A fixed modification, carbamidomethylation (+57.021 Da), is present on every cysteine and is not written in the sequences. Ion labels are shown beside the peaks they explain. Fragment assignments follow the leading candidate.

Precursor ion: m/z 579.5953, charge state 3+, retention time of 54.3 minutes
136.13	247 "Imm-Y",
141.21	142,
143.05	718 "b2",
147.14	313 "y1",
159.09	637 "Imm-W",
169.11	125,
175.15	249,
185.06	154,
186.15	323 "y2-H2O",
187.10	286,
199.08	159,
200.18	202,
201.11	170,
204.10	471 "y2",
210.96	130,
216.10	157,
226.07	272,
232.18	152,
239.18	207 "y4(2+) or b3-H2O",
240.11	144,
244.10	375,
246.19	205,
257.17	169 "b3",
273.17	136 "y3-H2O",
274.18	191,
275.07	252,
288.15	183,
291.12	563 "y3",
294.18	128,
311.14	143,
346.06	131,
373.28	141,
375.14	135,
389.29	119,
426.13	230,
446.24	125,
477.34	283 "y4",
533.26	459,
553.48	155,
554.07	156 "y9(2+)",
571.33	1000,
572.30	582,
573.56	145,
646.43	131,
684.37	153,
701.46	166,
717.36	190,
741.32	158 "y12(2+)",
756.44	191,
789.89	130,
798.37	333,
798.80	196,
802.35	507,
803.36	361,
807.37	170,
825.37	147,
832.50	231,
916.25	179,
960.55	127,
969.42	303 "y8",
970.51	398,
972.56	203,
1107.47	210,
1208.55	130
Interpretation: AANCLTHYNTNWSGK (confident, 99%)
Modifications: only the fixed ones
Formula: C74H109N23O24S
Monoisotopic mass: 1735.7737 Da
Precursor mass error: -5.5 ppm
Cleavages seen: 8 of 14
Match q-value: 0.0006
From protein: Cellulase (AB1Y20_001168, A0AB34K6Z4)
Position in protein: 204-218
Organism: Prymnesium parvum

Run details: Material from Prymnesium parvum was analysed. Recorded for this sample: strain: 12B1; material: lyophilized cell pellet; extract: tryptic peptides (urea/SDS lysate). Digestion of the proteins employed trypsin. MS instrument: Orbitrap Fusion | fragmentation: HCD. The fragment scans are low resolution (about ±0.5 m/z).